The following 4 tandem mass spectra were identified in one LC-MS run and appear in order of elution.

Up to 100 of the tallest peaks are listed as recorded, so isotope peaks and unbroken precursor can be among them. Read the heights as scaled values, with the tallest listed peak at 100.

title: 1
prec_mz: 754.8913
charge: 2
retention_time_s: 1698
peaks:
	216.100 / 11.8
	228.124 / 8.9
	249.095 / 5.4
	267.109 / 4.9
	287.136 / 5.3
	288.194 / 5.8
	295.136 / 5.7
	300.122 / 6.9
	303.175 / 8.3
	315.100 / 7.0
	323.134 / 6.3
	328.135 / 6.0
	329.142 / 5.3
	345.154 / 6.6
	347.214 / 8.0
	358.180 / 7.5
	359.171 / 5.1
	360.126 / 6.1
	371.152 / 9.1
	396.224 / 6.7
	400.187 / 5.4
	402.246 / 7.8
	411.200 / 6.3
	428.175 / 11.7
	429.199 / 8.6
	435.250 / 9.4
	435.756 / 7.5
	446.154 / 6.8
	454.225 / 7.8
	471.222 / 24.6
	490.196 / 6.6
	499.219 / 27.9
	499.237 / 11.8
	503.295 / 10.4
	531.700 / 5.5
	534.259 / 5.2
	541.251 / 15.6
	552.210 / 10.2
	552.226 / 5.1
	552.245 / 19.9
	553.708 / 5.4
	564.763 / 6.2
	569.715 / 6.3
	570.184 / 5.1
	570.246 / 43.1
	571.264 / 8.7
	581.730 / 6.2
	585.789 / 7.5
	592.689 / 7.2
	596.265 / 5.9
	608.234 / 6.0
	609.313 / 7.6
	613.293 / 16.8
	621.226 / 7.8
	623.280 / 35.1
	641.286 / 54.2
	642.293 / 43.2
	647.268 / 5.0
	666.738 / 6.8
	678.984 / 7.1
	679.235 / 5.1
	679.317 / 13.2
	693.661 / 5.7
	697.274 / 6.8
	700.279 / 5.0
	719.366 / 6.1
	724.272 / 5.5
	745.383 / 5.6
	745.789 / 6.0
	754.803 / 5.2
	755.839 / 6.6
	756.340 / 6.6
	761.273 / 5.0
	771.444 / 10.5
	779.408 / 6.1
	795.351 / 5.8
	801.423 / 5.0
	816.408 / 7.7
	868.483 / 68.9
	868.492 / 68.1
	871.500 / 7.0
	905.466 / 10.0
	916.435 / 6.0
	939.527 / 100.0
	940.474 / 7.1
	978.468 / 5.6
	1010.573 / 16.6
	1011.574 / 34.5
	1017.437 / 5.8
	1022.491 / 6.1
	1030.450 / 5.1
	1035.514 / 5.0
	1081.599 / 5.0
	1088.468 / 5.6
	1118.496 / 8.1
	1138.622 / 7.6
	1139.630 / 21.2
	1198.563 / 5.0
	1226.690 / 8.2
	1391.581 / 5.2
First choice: APDSGAAAPPVIDTAR (confidence 0.90)
Explained intensity: 44%
Protein match: Ferrous iron transport protein B (CCNA_00749, A0A0H3C5G5)
Peak assignments:
771.444  y7
868.492  y8
939.527  y9
1010.573  y10
1081.599  y11
1138.622  y12
719.366  y15^2
371.152  b4
428.175  b5
499.219  b6
570.246  b7
641.286  b8
552.245  b7-H2O
623.280  b8-H2O
916.435  b11-H2O
471.222  a6
613.293  a8
287.136  internal-SGAA
642.293  b8 isotope

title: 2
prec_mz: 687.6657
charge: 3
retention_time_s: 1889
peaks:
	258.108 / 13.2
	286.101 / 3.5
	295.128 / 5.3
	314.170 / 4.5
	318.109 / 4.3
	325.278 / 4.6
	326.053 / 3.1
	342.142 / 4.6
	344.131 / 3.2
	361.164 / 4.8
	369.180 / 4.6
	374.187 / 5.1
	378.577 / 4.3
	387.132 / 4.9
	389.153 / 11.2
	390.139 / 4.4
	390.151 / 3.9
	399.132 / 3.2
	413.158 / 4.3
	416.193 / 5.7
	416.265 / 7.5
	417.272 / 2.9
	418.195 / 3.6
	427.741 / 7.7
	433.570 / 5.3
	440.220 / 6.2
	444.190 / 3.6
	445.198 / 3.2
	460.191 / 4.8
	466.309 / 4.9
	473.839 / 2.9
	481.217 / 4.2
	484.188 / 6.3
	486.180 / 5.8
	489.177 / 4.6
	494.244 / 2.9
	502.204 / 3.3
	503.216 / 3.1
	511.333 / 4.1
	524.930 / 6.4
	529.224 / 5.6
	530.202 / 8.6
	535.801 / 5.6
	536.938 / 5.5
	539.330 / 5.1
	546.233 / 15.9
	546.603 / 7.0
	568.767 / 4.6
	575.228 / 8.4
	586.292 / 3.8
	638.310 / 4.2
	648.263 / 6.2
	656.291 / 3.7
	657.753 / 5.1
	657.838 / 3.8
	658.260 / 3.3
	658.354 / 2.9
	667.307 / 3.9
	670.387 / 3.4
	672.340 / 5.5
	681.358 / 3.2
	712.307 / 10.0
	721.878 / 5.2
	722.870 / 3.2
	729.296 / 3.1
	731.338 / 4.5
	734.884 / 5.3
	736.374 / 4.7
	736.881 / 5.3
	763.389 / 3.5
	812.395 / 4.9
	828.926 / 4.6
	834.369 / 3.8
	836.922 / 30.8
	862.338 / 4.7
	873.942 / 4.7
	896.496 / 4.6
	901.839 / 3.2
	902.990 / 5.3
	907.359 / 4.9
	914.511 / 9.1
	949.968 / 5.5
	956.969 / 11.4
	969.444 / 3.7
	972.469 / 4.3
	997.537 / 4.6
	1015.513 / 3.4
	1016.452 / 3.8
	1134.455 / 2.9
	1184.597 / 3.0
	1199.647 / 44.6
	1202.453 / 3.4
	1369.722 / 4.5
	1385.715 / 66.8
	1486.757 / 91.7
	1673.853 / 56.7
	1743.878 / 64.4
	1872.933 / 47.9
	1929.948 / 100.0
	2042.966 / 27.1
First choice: MGEAWTADEREQQLIQR (confidence 0.99)
Explained intensity: 56%
Protein match: Oxygen-dependent coproporphyrinogen-III oxidase (hemF, B8GZX1)
Peak assignments:
416.265  y3
914.511  y7
535.801  y8^2
1199.647  y9
657.838  y10^2
1385.715  y11
1486.757  y12
836.922  y13^2
1743.878  y14
1872.933  y15
1929.948  y16
318.109  b3
389.153  b4
575.228  b5
862.338  b8
511.333  y4-H2O
896.496  y7-H2O
734.884  y12-H2O^2
956.969  y16-NH3^2
729.296  b7-H2O
258.108  internal-EQ
444.190  internal-GEAW
417.272  y3 isotope

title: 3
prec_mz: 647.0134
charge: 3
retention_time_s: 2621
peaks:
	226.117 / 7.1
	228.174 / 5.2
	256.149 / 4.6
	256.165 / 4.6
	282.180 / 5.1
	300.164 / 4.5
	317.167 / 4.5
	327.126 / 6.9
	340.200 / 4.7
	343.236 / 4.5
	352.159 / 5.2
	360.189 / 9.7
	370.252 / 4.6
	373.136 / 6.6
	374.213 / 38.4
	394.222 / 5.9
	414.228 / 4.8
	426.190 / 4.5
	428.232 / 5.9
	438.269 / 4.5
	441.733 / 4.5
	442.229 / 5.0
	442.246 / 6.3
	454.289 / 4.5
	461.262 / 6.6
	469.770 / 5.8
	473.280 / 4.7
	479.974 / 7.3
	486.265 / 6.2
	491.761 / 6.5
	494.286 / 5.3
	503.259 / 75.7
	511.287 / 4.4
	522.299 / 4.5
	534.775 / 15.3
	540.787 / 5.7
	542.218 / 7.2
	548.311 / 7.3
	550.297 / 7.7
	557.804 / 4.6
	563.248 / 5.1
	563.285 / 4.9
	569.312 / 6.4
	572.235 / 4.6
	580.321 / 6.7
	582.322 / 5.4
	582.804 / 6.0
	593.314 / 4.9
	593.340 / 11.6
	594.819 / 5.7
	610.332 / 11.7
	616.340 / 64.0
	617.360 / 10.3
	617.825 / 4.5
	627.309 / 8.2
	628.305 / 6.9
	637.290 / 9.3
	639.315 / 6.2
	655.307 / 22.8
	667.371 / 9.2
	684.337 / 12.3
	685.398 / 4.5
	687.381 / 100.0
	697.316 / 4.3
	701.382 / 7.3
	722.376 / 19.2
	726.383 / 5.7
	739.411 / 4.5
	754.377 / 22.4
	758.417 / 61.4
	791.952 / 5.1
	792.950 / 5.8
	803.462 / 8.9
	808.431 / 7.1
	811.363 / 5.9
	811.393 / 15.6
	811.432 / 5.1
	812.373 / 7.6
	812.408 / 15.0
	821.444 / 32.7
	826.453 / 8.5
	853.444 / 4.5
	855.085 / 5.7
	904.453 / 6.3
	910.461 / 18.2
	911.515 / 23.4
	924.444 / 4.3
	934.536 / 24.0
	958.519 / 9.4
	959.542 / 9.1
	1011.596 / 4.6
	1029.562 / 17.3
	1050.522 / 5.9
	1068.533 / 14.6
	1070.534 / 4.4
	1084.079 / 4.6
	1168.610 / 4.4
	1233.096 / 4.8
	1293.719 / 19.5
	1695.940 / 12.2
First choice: AGDPGGSLVGVASLAAIEGAAR (confidence 0.99)
Explained intensity: 49%
Protein match: D-xylose 1-dehydrogenase (CCNA_03491, A0A0H3CF30)
Peak assignments:
374.213  y4
503.259  y5
616.340  y6
687.381  y7
758.417  y8
958.519  y10
1029.562  y11
593.340  y13^2
1695.940  y19
542.218  b7
655.307  b8
754.377  b9
811.393  b10
910.461  b11
1068.533  b13
300.164  y3-NH3
1168.610  y13-NH3
637.290  b8-H2O
1050.522  b13-H2O
627.309  a8
726.383  a9
256.165  internal-VGV
511.287  internal-PGGSLV

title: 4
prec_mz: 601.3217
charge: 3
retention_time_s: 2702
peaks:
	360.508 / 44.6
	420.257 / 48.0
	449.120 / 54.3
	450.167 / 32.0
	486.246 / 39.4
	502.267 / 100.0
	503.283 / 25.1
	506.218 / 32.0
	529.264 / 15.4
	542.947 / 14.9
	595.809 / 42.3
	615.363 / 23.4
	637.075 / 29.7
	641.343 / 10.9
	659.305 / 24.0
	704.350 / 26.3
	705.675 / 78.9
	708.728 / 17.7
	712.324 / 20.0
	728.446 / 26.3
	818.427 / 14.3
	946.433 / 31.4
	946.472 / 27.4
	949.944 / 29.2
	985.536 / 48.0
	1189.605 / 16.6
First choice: GREM[Oxidation]TILEQLLGNVGR (confidence 0.90)
Explained intensity: 31%
Protein match: Beta-barrel assembly machine (BAM) protein BamE (bamE, A0A0H3C826)
Peak assignments:
502.267  y5
615.363  y6
728.446  y7
985.536  y9
704.350  b6
946.472  b8
529.264  b9-NH3^2

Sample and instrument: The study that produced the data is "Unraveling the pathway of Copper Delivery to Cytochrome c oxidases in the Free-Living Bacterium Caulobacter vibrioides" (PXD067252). Derived from Caulobacter vibrioides NA1000. Sample conditions: strain: NA1000; material: whole cells. Digested with trypsin. Spectrometer: timsTOF Pro.